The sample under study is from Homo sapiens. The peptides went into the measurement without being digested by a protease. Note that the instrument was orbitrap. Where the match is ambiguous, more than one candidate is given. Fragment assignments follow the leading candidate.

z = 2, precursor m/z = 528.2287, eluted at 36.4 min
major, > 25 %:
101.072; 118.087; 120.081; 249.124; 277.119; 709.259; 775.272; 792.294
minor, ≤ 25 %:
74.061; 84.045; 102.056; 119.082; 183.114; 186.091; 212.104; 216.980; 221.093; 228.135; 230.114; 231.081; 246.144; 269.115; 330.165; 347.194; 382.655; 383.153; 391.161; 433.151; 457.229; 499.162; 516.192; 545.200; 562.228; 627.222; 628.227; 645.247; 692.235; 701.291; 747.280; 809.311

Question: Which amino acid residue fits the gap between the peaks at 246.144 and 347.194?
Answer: The residue mass of threonine (T) is 101.048, which matches the gap of 101.050.

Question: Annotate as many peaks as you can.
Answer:
120.081 → imm. F
249.124 → a(2)
277.119 → b(2)
709.259 → b(6)
101.072 → imm. Q
118.087 → y(1)
792.294 → b(7)-H2O
84.045 → imm. E-H2O
228.135 → y(2)-H2O
562.228 → b(5)
230.114 → internal TQ
74.061 → imm. T
246.144 → y(2)
545.200 → b(5)-NH3
433.151 → internal NGNM(ox)
692.235 → b(6)-NH3
391.161 → b(3)
212.104 → internal TQ-H2O
102.056 → imm. E
330.165 → y(3)-NH3
347.194 → y(3)

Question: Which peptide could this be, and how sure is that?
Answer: FENGNM(ox)TQV (99%)

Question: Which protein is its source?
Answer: Calponin-3 (CNN3, Q15417), residues 110 to 118.

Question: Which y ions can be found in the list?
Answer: y1, y2 and y3.